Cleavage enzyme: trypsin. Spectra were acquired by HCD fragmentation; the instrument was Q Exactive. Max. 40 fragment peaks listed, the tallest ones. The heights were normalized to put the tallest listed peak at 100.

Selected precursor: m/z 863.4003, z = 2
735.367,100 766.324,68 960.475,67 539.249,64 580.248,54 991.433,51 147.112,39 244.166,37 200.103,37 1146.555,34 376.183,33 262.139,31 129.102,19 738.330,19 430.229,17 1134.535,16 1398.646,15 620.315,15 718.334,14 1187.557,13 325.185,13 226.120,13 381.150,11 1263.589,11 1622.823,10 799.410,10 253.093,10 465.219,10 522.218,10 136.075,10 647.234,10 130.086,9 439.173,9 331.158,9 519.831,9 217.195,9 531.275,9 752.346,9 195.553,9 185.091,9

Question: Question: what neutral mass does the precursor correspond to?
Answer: That works out to 1724.786 Da: (m/z − 1.00728) × 2.

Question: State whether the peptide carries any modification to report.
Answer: Nope.

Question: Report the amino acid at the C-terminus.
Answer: Residue: lysine (K).

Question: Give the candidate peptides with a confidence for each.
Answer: AQQHDWPQPVYNDK
ID confidence: confident
Next best: none close

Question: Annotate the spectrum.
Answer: 129.102 y1-18; 130.086 y1-17; 136.075 imm. Y; 147.112 y1; 200.103 b2; 226.120 int(PQ); 253.093 int(HD); 262.139 y2; 325.185 int(QPV); 376.183 y3; 381.150 int(QHD); 439.173 int(HDW); 465.219 b4; 522.218 y4-17; 539.249 y4; 580.248 b5; 718.334 y6-17; 735.367 y6; 738.330 a6; 766.324 b6; 960.475 y8; 991.433 b8; 1146.555 y9; 1187.557 b10; 1398.646 y11

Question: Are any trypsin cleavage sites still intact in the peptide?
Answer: The peptide contains none.

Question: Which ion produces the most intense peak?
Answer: For m/z 735.367, the assignment is y6: the last 6 residues (PVYNDK), charge 1+.

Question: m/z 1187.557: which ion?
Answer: m/z 1187.557, ion b10, the first 10 residues (AQQHDWPQPV), charge 1+.

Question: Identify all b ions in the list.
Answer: b2, b4, b5, b6, b8 and b10.